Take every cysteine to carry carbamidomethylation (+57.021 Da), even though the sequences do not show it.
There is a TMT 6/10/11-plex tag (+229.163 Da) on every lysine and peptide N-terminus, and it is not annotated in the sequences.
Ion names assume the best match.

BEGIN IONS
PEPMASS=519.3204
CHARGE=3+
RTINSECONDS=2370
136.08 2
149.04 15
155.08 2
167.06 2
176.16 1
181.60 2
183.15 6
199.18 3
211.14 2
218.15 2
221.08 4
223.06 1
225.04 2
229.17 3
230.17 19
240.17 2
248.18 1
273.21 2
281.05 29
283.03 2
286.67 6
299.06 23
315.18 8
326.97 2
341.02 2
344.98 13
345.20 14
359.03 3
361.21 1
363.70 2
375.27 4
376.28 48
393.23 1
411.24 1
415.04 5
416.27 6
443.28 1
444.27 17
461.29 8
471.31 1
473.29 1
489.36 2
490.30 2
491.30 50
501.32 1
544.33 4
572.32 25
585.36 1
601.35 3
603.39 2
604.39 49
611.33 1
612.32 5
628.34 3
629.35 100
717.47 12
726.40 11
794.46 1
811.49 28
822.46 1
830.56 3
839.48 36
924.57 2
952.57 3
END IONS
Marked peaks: 376.28 y1 +K; 491.30 y2 +D; 604.39 y3 +L; 717.47 y4 +I; 830.56 y5 +L; 345.20 b1 +D; 444.27 b2 +V; 572.32 b3 +Q; 629.35 b4 +G; 726.40 b5 +P; 839.48 b6 +L; 952.57 b7 +I; 473.29 y2-H2O; 611.33 b4-H2O; 612.32 b4-NH3; 822.46 b6-NH3; 416.27 a2; 544.33 a3; 601.35 a4; 811.49 a6; 924.57 a7; 155.08 int. GP; 183.15 int. PL-CO; 211.14 int. PL; 230.17 intact tag
Top hit: DVQGPLILDK
ID confidence: firm
Mods: only the fixed ones | Elemental formula: C65[13C]8H124N14[15N]2O20 | Error: +0.4 ppm | Bonds covered: 9 of 9 | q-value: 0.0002 | Protein match: Complex I intermediate-associated protein 30, mitochondrial (Ndufaf1, A6HPG9) | Location: 270-279 | Species: Rattus norvegicus

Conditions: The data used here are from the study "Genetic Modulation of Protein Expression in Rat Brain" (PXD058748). The sample under study is from Rattus norvegicus. Recorded for this sample: material: whole brain. Digestion protease: trypsin. These are HCD spectra acquired on Orbitrap Fusion.